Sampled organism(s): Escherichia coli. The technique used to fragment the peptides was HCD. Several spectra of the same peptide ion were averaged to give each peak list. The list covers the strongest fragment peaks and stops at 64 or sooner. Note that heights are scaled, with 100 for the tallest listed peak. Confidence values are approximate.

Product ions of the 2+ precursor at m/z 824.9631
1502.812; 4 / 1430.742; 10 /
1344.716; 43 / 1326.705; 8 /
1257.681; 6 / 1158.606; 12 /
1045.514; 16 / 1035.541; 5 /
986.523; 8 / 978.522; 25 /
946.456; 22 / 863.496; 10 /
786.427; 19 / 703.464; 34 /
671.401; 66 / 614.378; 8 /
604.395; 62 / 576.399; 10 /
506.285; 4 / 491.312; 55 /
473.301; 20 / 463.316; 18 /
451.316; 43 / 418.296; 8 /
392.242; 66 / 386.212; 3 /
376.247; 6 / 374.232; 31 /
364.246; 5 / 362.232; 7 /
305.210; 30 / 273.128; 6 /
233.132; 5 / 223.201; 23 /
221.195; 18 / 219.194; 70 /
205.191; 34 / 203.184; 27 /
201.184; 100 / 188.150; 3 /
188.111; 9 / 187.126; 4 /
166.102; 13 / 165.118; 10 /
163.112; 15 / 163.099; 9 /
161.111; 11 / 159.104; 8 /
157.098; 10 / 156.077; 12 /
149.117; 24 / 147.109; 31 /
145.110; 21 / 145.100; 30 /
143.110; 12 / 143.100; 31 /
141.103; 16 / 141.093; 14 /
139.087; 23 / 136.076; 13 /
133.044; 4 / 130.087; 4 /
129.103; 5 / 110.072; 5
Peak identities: 451.316 y1 +K(+304.21); 614.378 y2 +Y; 671.401 y3 +G; 786.427 y4 +N(+0.98); 946.456 y5 +C(+57.02); 1045.514 y6 +V; 1158.606 y7 +I; 1257.681 y8 +V; 392.242 b1 +(+304.21)-S; 491.312 b2 +V; 604.395 b3 +I; 703.464 b4 +V; 863.496 b5 +C(+57.02); 978.522 b6 +N(+0.98); 1035.541 b7 +G; 473.301 b2-18; 364.246 a1; 463.316 a2; 576.399 a3; 133.044 Imm-C(cam); 136.076 Imm-Y; 305.210 whole tag
Interpretation: (+304.21)-SVIVC(+57.02)N(+0.98)GYK(+304.21)
Estimated confidence: almost certain
Modified residues: an iTRAQ 8-plex tag on the N-terminus, carbamidomethylation on C5, deamidation on N6 and an iTRAQ 8-plex tag on K9; Formula: C59[13C]14H121N17[15N]2O21S; Intensity explained: 43%; Bond coverage: 8 of 8; Source protein: Biosynthetic arginine decarboxylase (speA, P21170); Residues: 167-175; Taxon: Escherichia coli